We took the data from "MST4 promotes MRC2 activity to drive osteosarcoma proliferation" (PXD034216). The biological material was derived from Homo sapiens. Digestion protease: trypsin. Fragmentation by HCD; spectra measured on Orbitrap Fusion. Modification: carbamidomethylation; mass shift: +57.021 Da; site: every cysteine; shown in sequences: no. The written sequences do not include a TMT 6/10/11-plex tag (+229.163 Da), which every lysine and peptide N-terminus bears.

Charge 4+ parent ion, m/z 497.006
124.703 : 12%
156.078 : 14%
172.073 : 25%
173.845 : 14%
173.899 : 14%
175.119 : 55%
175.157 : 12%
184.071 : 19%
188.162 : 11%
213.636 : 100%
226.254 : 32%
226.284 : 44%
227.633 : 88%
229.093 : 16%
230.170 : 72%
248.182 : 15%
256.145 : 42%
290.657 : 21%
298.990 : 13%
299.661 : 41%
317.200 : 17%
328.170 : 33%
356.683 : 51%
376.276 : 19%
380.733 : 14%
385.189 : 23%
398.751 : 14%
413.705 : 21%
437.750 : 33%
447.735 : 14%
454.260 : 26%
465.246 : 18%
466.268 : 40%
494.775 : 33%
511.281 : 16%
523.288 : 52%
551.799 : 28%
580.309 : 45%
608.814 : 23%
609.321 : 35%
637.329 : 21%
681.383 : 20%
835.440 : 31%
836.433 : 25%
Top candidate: SHGSGGGGGGGGGGGGGNRK, 0.99
Intensity explained: 61% | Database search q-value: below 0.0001 | Measured neutral mass: 1983.995 Da | Order not shown by the fragments: G16-R19
Assigned peaks:
mz,ion
172.073,GN internal
227.633,b2(2+)
229.093,GGN internal
230.170,tag ion
256.145,b3(2+)
290.657,b4-H2O(2+)
299.661,b4(2+)
317.200,b1
328.170,b5(2+)
356.683,b6(2+)
376.276,y1
380.733,y5(2+)
385.189,b7(2+)
413.705,b8(2+)
437.750,y7(2+)
454.260,b2
466.268,y8(2+)
494.775,y9(2+)
511.281,b3
523.288,y10(2+)
551.799,y11(2+)
580.309,y12(2+)
608.814,y13(2+)
637.329,y14(2+)